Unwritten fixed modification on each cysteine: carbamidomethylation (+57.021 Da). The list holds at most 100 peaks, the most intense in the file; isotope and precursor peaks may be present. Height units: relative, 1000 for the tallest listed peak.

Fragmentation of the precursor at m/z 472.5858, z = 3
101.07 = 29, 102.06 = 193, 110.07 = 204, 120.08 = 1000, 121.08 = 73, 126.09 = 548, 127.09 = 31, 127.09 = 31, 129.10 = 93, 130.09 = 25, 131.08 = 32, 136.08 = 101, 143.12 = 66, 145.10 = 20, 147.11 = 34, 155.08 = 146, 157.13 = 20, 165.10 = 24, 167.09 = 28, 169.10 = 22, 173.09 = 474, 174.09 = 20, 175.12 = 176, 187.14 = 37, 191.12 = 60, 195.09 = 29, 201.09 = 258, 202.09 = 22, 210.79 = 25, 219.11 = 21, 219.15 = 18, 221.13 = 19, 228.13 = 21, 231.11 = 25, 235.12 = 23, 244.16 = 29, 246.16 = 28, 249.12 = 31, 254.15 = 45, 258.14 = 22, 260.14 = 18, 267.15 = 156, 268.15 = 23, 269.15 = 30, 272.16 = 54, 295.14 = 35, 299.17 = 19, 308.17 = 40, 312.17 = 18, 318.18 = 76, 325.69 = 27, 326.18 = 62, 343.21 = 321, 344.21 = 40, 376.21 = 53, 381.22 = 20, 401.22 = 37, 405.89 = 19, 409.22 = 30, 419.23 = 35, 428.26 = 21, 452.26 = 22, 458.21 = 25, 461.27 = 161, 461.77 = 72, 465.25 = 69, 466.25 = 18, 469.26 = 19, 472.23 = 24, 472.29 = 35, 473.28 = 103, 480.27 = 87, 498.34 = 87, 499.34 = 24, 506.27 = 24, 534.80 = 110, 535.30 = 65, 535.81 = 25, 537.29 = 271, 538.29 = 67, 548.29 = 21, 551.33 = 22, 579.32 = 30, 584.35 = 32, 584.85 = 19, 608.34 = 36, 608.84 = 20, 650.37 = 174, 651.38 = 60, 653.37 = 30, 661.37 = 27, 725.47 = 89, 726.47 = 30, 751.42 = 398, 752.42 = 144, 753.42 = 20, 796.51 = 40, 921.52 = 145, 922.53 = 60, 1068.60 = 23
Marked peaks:
102.06 → immonium E
110.07 → immonium H
120.08 → immonium F
121.08 → immonium F isotope
126.09 → immonium K(ac)-NH3
127.09 → immonium K(ac)-NH3 isotope
143.12 → immonium K(ac)
167.09 → internal GH-CO
169.10 → internal PA
173.09 → a2
174.09 → a2 isotope
175.12 → y1
195.09 → internal GH
201.09 → b2
202.09 → b2 isotope
235.12 → internal HP
244.16 → internal K[+42.0106]T-CO
246.16 → y2
254.15 → internal K[+42.0106]T-H2O
267.15 → internal FF-CO
268.15 → internal FF-CO isotope
269.15 → y5++
272.16 → internal K[+42.0106]T
295.14 → internal FF
308.17 → internal LGH
318.18 → internal FK[+42.0106]
325.69 → y6++
326.18 → y3-NH3
343.21 → y3
344.21 → y3 isotope
376.21 → y7++
401.22 → internal FK[+42.0106]T-H2O
405.89 → y10+++
409.22 → internal TLGH
419.23 → internal FK[+42.0106]T
452.26 → y8-H2O++
461.27 → y8++
461.77 → y8++ isotope
465.25 → internal FFK[+42.0106]
466.25 → internal FFK[+42.0106] isotope
480.27 → y4
534.80 → y9++
535.30 → y9++ isotope
537.29 → y5
538.29 → y5 isotope
650.37 → y6
651.38 → y6 isotope
751.42 → y7
752.42 → y7 isotope
921.52 → y8
922.53 → y8 isotope
1068.60 → y9
Best candidate: AEFFK[+42.0106]TLGHPAR (99%)
Modifications: acetylation on K5
Calculated mass: 1414.7357 Da
Mass error: -0.1 ppm
Bond coverage: 10 of 11
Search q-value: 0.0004
Measured neutral mass: 1414.736 Da
Residues the ladder does not order: A1-E2

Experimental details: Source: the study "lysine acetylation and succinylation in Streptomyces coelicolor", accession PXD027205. This one is from Streptomyces coelicolor. The study maps lysine acetylation and succinylation in Streptomyces coelicolor and tests how deleting the sirtuin-type deacylases CobB1 and CobB2 changes them. Wild type was profiled for the acetylome, and wild type, ∆SccobB1 and ∆SccobB2 were quantified in three biological replicates after antibody enrichment of acetylated or succinylated peptides. Digestion protease: trypsin. Setup: Q Exactive HF-X, HCD.